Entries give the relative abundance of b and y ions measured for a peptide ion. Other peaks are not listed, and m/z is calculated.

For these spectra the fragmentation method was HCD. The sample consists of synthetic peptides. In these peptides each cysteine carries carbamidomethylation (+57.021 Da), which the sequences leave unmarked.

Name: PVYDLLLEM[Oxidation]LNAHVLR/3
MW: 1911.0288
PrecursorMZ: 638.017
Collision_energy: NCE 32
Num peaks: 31
175.119 22 y1
197.128 100 b2
262.669 6 y4++
288.203 24 y2
298.187 5 y5++
355.209 7 y6++
360.192 18 b3
387.271 20 y3
411.751 6 y7++
475.219 39 b4
485.269 19 y8++
524.330 36 y4
549.790 19 y9++
588.303 26 b5
595.367 31 y5
606.332 39 y10++
662.874 39 y11++
701.387 27 b6
709.410 53 y6
719.416 21 y12++
776.929 19 y13++
814.471 9 b7
822.494 34 y7
858.461 73 y14++
907.995 12 y15++
943.513 9 b8
969.530 21 y8
1090.549 3 b9
1098.572 32 y9
1211.656 22 y10
1324.741 5 y11

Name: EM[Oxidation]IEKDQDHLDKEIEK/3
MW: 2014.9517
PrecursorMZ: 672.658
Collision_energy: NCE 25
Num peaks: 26
147.113 37 y1
276.155 17 y2
277.085 42 b2
389.239 13 y3
390.169 10 b3
437.748 3 y7++
506.277 97 y8++
518.282 5 y4
519.212 6 b4
571.743 18 b9++
627.820 51 y10++
628.285 8 b10++
646.377 24 y5
647.307 3 b5
685.333 25 y11++
685.798 19 b11++
749.381 42 y12++
761.404 34 y6
762.334 19 b6
813.902 53 y13++
870.444 100 y14++
874.488 25 y7
890.392 3 b7
935.430 42 b15++
1005.419 27 b8
1011.547 4 y8

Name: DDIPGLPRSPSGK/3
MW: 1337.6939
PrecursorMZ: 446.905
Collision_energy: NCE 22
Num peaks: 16
147.113 1 y1
204.134 1 y2
231.061 6 b2
344.145 4 b3
364.706 1 y7++
388.219 1 y4
421.248 1 y8++
449.759 4 y9++
475.251 1 y5
498.285 100 y10++
524.775 1 b10++
554.827 10 y11++
612.341 1 y12++
631.352 1 y6
728.405 3 y7
898.510 1 y9

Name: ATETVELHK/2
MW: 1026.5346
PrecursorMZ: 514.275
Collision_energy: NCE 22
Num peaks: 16
147.113 19 y1
173.092 63 b2
284.172 16 y2
302.135 8 b3
397.256 10 y3
403.182 18 b4
428.232 76 y7++
478.756 70 y8++
502.251 6 b5
526.298 39 y4
625.367 36 y5
631.293 5 b6
726.414 89 y6
855.457 100 y7
881.436 20 b8
956.505 5 y8